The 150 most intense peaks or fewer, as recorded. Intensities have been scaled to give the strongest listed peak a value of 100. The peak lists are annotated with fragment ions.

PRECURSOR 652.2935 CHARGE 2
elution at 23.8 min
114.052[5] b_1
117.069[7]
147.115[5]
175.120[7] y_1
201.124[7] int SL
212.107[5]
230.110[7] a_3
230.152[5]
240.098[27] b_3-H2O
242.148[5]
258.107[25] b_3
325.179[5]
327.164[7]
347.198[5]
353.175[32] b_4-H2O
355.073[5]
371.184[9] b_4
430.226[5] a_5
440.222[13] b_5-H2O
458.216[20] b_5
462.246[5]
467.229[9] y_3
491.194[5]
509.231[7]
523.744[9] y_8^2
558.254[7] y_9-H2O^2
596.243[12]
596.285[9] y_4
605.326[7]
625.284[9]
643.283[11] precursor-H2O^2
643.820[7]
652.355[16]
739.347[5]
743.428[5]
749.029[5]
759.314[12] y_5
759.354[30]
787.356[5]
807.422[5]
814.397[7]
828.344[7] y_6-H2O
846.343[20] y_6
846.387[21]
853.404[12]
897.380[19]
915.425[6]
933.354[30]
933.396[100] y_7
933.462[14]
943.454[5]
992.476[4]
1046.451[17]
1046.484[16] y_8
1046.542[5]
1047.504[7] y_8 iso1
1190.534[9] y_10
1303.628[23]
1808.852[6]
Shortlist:
- (ac)-AGSLSSYEYER (confidence 99%)
PTMs: acetylation on the N-terminus; Elemental formula: C56H82N14O22; Monoisotopic mass: 1302.5728 Da; Precursor error: -0.3 ppm; Matched intensity: 53%; Bonds covered: 8 of 10; Measured neutral mass: 1302.572 Da

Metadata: The sample was taken from Opisthorchis viverrini. The protease here was trypsin. Instrument for these spectra: TripleTOF 6600.